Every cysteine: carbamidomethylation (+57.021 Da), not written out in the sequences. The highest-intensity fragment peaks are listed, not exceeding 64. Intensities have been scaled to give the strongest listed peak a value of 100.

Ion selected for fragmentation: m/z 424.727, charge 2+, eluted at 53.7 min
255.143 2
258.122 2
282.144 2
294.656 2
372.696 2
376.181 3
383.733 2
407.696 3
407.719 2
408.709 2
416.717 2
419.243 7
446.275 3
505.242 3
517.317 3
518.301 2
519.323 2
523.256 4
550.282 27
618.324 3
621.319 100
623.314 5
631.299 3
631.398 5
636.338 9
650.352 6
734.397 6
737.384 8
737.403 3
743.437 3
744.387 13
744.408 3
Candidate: NIAMFPR 95%
Modifications: none
Monoisotopic mass: 847.4374 Da
Share of listed intensity explained: 60%
Matched peaks: 255.143 y2-NH3; 282.144 b3-NH3; 419.243 y3; 550.282 y4; 621.319 y5; 734.397 y6

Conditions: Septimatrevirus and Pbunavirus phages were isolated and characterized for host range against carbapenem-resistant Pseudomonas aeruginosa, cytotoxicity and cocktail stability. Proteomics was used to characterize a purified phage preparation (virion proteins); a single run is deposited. Digestion protease: trypsin. Which instrument? timsTOF HT.